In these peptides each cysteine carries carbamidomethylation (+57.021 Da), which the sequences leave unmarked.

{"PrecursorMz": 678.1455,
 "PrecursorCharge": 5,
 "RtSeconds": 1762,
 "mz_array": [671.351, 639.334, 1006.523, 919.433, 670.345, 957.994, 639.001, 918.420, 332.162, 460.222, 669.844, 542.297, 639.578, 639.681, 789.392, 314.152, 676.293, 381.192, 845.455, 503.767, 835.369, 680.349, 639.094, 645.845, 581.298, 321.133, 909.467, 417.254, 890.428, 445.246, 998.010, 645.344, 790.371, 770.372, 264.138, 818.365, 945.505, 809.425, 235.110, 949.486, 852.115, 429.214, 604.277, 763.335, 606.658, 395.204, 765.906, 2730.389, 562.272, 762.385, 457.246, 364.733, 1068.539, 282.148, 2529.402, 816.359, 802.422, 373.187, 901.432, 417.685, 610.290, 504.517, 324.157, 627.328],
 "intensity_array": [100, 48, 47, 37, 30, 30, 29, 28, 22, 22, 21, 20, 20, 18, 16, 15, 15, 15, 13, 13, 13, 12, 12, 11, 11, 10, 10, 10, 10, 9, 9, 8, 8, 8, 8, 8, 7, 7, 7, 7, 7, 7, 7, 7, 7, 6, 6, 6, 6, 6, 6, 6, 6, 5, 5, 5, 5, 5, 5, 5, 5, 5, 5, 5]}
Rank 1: TEM[+15.9949]KQEAPPSFLPPEASQLKTDRPQFQNR, 0.90
Modified residues: oxidation on M3
Molecular formula: C147H232N42O48S
Mass error: +5.5 ppm
Matched intensity: 55%
Organism: Mus musculus
Measured neutral mass: 3385.691 Da
Residues whose order the peaks leave open: T1-E6, P8-L12, E15-A16, Q18-L19, T21-D22, P24-R29
Explained peaks: 671.351 (y17+++), 639.334 (y16+++ iso1), 1006.523 (y17++), 957.994 (y16++), 639.001 (y16+++), 332.162 (internal PSF), 542.297 (internal PPSFL), 789.392 (y6), 314.152 (internal PSF-H2O), 645.845 (y10++ iso1), 581.298 (y9++), 909.467 (y15++), 445.246 (internal PSFL), 998.010 (y17-NH3++), 645.344 (y10++), 770.372 (b7-CH4SO), 264.138 (internal PPS-H2O), 945.505 (y7), 809.425 (y13++), 949.486 (y16-NH3++), 429.214 (internal PPSF), 763.335 (b6), 606.658 (y15+++), 395.204 (y6++), 765.906 (y12++), 282.148 (internal PPS), 816.359 (b7-H2O), 373.187 (internal TDR), 417.685 (b7++), 610.290 (internal PPEASQ), 324.157 (internal PPE)

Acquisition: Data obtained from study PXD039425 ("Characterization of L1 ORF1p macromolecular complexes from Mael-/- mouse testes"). The sample was sourced from Mus musculus. Enzyme used for proteolysis: trypsin. Fragmentation was carried out by HCD, with Q Exactive as the instrument.